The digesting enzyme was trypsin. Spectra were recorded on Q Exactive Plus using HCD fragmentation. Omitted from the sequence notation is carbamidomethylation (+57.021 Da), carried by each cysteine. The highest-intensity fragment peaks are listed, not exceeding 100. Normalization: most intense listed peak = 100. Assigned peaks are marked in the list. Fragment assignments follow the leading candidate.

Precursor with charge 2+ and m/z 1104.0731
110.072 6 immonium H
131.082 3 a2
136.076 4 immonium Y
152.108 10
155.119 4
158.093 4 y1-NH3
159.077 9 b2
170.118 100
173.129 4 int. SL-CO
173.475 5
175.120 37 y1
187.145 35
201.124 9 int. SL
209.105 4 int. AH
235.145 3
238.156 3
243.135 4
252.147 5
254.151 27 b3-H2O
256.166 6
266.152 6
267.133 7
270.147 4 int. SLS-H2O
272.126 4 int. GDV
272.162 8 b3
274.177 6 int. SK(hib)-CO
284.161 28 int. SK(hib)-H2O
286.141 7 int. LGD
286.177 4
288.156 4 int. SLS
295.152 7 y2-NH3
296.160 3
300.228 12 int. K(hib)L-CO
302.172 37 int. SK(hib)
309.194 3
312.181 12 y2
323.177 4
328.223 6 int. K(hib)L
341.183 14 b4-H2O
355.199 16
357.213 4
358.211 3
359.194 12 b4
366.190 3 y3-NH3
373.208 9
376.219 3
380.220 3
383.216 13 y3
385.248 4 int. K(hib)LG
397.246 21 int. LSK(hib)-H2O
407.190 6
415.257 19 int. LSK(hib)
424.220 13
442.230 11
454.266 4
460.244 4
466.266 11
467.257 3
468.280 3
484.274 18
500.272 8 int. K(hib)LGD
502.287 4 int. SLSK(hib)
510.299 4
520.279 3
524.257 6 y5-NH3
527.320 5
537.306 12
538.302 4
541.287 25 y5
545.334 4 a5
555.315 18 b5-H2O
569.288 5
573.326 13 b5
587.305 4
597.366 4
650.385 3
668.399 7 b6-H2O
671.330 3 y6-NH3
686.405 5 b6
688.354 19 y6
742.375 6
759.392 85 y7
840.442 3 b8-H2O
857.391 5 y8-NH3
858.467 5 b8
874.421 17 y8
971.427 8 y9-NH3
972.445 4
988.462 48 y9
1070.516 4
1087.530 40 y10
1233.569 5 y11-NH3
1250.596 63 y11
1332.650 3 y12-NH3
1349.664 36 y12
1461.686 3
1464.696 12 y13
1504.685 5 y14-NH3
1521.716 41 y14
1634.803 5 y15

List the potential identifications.
ASLSK(hib)LGDVYVNDAFGTAHR (0.90)